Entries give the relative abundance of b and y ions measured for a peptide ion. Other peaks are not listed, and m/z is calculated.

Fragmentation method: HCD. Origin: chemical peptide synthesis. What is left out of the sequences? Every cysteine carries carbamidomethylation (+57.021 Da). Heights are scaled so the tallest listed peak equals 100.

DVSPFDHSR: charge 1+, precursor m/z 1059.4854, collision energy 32
175.119 <5>(y1+) 215.103 <26>(b2+) 262.151 <3>(y2+) 302.135 <16>(b3+) 399.187 <5>(b4+) 399.210 <100>(y3+) 514.237 <10>(y4+) 546.256 <16>(b5+)
661.283 <42>(b6+) 661.305 <10>(y5+) 758.358 <45>(y6+) 798.342 <86>(b7+) 845.390 <37>(y7+) 885.374 <100>(b8+) 944.458 <41>(y8+)

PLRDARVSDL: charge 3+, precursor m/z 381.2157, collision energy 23
132.102 <9>(y1+) 241.640 <1>(b4++) 247.129 <2>(y2+) 355.209 <2>(b6++) 448.259 <5>(b8++) 466.251 <3>(y8++) 482.272 <3>(b4+) 505.773 <100>(b9++)
522.793 <15>(y9++)

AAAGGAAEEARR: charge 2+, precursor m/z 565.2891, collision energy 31
143.081 <48>(b2+) 175.119 <81>(y1+) 214.119 <23>(b3+) 271.140 <8>(b4+) 328.162 <20>(b5+) 331.220 <5>(y2+) 366.193 <10>(y6++) 399.199 <20>(b6+)
401.712 <8>(y7++) 402.257 <30>(y3+) 430.223 <19>(y8++) 458.733 <40>(y9++) 470.236 <8>(b7+) 494.252 <100>(y10++) 529.771 <48>(y11++) 531.300 <23>(y4+)
599.278 <7>(b8+) 660.342 <10>(y5+) 728.321 <7>(b9+) 731.379 <15>(y6+) 802.417 <9>(y7+) 859.438 <10>(y8+) 916.460 <25>(y9+) 955.459 <34>(b11+)
987.497 <15>(y10+)

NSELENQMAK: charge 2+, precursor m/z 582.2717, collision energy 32
147.113 <19>(y1+) 202.082 <65>(b2+) 218.150 <20>(y2+) 331.125 <38>(b3+) 349.190 <22>(y3+) 417.213 <4>(y7++) 444.209 <3>(b4+) 477.249 <8>(y4+)
591.292 <48>(y5+) 687.294 <3>(b6+) 720.334 <79>(y6+) 833.419 <100>(y7+) 962.461 <50>(y8+) 1049.493 <13>(y9+)

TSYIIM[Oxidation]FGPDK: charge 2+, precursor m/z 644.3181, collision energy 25
147.113 <4>(y1+) 189.087 <33>(b2+) 262.140 <1>(y2+) 352.150 <42>(b3+) 359.193 <14>(y3+) 412.205 <4>(y7++) 416.214 <18>(y4+) 465.234 <22>(b4+)
468.747 <4>(y8++) 550.278 <47>(y9++) 563.282 <22>(y5+) 578.318 <5>(b5+) 593.794 <5>(y10++) 710.318 <39>(y6+) 725.354 <2>(b6+) 823.402 <100>(y7+)
929.444 <2>(b8+) 936.486 <55>(y8+) 1099.549 <41>(y9+) 1186.581 <4>(y10+)

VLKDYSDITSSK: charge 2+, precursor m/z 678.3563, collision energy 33
147.113 <16>(y1+) 213.160 <9>(b2+) 234.145 <16>(y2+) 321.177 <18>(y3+) 422.225 <22>(y4+) 456.282 <11>(b4+) 535.309 <20>(y5+) 572.280 <64>(y10++)
628.822 <19>(y11++) 650.336 <9>(y6+) 737.368 <28>(y7+) 821.404 <4>(b7+) 900.431 <44>(y8+) 1015.458 <100>(y9+) 1143.553 <55>(y10+) 1256.637 <5>(y11+)

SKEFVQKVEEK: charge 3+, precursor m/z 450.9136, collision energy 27
147.113 <17>(y1+) 216.134 <27>(b2+) 252.637 <2>(y4++) 276.155 <28>(y2+) 296.160 <1>(b5++) 316.684 <6>(y5++) 345.177 <11>(b3+) 360.190 <1>(b6++)
380.714 <4>(y6++) 405.198 <11>(y3+) 424.237 <2>(b7++) 430.248 <11>(y7++) 473.771 <4>(b8++) 492.245 <17>(b4+) 503.782 <26>(y8++) 504.266 <45>(y4+)
538.293 <14>(b9++) 568.303 <100>(y9++) 591.314 <16>(b5+) 602.814 <7>(b10++) 632.361 <38>(y5+) 719.372 <6>(b6+) 760.420 <14>(y6+) 847.467 <3>(b7+)
859.488 <8>(y7+) 946.536 <1>(b8+) 1006.557 <1>(y8+)

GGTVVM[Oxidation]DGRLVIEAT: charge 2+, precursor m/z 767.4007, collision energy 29
120.066 <39>(y1+) 191.103 <32>(y2+) 216.098 <31>(b3+) 315.166 <49>(b4+) 320.145 <17>(y3+) 401.245 <10>(y7++) 414.235 <13>(b5+) 433.229 <12>(y4+)
445.213 <28>(b9++) 501.755 <58>(b10++) 532.298 <2>(y5+) 551.290 <44>(b11++) 561.270 <6>(b6+) 607.832 <19>(b12++) 672.353 <21>(b13++) 707.872 <8>(b14++)
858.504 <20>(y8+) 889.420 <19>(b9+) 973.531 <25>(y9+) 1002.504 <43>(b10+) 1101.572 <100>(b11+) 1120.567 <44>(y10+) 1214.656 <61>(b12+) 1219.635 <35>(y11+)
1318.703 <3>(y12+) 1343.699 <22>(b13+) 1414.736 <4>(b14+)

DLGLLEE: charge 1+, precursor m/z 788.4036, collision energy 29
148.060 <10>(y1+) 229.118 <13>(b2+) 277.103 <9>(y2+) 286.140 <51>(b3+) 390.187 <33>(y3+) 399.224 <100>(b4+) 503.271 <5>(y4+) 512.308 <63>(b5+)
560.293 <12>(y5+) 641.350 <39>(b6+)

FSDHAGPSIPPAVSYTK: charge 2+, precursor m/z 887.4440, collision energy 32
147.113 <8>(y1+) 248.160 <18>(y2+) 411.224 <5>(y3+) 487.194 <17>(b4+) 498.256 <20>(y4+) 558.231 <25>(b5+) 597.324 <7>(y5+) 615.252 <15>(b6+)
668.361 <5>(y6+) 712.880 <8>(y14++) 765.414 <10>(y7+) 799.337 <6>(b8+) 862.467 <100>(y8+) 912.421 <23>(b9+) 975.551 <5>(y9+) 1159.636 <21>(y11+)
1216.657 <27>(y12+) 1287.694 <14>(y13+)

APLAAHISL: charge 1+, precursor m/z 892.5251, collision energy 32
169.097 <3>(b2+) 282.181 <14>(b3+) 353.218 <27>(b4+) 424.255 <23>(b5+) 469.277 <29>(y4+) 540.314 <9>(y5+) 561.314 <100>(b6+) 611.351 <9>(y6+)
674.398 <60>(b7+) 724.435 <2>(y7+) 761.430 <14>(b8+) 821.488 <5>(y8+)

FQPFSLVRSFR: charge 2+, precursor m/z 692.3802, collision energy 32
175.119 <20>(y1+) 276.134 <30>(b2+) 389.240 <1>(y6++) 409.219 <5>(y3+) 554.817 <100>(y9++) 565.320 <3>(y4+) 618.846 <10>(y10++) 864.505 <4>(y7+)
975.541 <2>(b8+) 1011.573 <4>(y8+) 1108.626 <38>(y9+) 1209.641 <7>(b10+)

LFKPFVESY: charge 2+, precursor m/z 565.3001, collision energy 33
182.081 <100>(y1+) 261.160 <11>(b2+) 269.113 <79>(y2+) 366.726 <1>(b6++) 389.255 <3>(b3+) 398.156 <3>(y3+) 431.247 <2>(b7++) 486.307 <1>(b4+)
497.224 <2>(y4+) 633.376 <6>(b5+) 732.444 <14>(b6+) 741.345 <15>(y6+) 861.487 <13>(b7+) 869.440 <26>(y7+) 948.519 <6>(b8+) 1016.509 <8>(y8+)